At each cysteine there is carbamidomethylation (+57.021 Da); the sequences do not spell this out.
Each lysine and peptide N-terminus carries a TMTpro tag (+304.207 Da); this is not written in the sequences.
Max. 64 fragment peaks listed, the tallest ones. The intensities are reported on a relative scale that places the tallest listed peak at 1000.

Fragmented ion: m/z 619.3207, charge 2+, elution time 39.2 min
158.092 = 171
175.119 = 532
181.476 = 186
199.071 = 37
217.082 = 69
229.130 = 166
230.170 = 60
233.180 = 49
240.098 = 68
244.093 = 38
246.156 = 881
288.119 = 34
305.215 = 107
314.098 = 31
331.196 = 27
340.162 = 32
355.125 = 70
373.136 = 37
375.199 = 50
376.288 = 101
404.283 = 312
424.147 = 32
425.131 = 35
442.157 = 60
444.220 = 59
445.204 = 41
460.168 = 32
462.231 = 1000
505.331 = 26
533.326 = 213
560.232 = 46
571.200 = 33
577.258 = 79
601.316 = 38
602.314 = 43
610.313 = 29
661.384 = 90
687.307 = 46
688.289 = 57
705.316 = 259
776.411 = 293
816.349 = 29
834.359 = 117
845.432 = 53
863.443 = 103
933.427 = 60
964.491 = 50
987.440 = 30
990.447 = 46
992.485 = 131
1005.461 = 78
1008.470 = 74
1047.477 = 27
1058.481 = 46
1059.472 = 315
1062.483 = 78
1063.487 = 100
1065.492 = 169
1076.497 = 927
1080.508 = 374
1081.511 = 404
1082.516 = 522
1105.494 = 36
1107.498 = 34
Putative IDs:
1) VEQDSEAR, 99%
Modifications: only the fixed ones; Calculated mass: 1236.6271 Da; Error: -0.2 ppm; Backbone bonds with an ion: 7 of 7; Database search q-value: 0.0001; Protein match: Serine beta-lactamase-like protein LACTB, mitochondrial (Lactb, Q9EP89); Location: 271-278; Order taken from the database: none
Annotation: y1-NH3 = 158.092, y1 = 175.119, internal SE-H2O = 199.071, internal SE = 217.082, y2-NH3 = 229.130, internal QD = 244.093, y2 = 246.156, internal SEA = 288.119, tag ion = 305.215, internal EQD-H2O = 355.125, internal EQD = 373.136, y3 = 375.199, a1 = 376.288, b1 = 404.283, y4-H2O = 444.220, y4-NH3 = 445.204, internal EQDS = 460.168, y4 = 462.231, a2 = 505.331, b2 = 533.326, y5-NH3 = 560.232, y5 = 577.258, precursor-H2O++ = 610.313, b3 = 661.384, y6-H2O = 687.307, y6-NH3 = 688.289, y6 = 705.316, b4 = 776.411, y7-H2O = 816.349, y7 = 834.359, b5-H2O = 845.432, b5 = 863.443, a6 = 964.491, b6 = 992.485

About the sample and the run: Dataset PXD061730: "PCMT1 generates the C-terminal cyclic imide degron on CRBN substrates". The study's record names Homo sapiens and Mus musculus. The sample: run type: fraction series; material: hippocampus; tmt channels: wild type and Crbn knockout mice (4 each); fraction: 14. Digestion: trypsin. Fragmentation: HCD; instrument: Orbitrap Eclipse.